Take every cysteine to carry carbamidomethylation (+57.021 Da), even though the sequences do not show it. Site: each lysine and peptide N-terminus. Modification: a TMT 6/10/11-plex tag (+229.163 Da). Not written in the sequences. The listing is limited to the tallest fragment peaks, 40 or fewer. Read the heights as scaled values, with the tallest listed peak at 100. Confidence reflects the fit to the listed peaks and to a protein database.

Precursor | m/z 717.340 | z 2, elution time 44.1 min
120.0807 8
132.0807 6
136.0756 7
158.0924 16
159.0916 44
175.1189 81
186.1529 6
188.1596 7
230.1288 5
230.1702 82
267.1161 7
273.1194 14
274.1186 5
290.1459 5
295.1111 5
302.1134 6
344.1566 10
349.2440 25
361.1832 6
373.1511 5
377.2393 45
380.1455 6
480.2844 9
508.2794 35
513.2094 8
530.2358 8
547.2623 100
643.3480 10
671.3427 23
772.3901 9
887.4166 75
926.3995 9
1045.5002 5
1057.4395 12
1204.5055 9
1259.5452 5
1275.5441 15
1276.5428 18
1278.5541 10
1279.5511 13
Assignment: FMYTDWADR (99%)
PTMs: only the fixed ones | Cleavages seen: 8 of 8 | Precursor neutral mass: 1432.665 Da | Residues the ladder does not order: none
Assignments: {"y1": 175.12, "y2": 290.15, "y3": 361.18, "y4": 547.26, "y7": 926.40, "y8": 1057.44, "b1": 377.24, "b2": 508.28, "b3": 671.34, "b4": 772.39, "b5": 887.42, "y1-NH3": 158.09, "y2-NH3": 273.12, "y3-NH3": 344.16, "y4-NH3": 530.24, "a1": 349.24, "a2": 480.28, "a3": 643.35, "int(MY-CO)": 267.12, "int(DW-CO)": 274.12, "int(MY)": 295.11, "int(DW)": 302.11, "int(DWA)": 373.15, "int(YTD)": 380.15, "immonium F": 120.08, "immonium Y": 136.08, "immonium W": 159.09, "tag ion": 230.17}

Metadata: Derived from Rattus norvegicus. The sample: material: whole brain. The proteins underwent trypsin digestion. Setup: Orbitrap Fusion, HCD.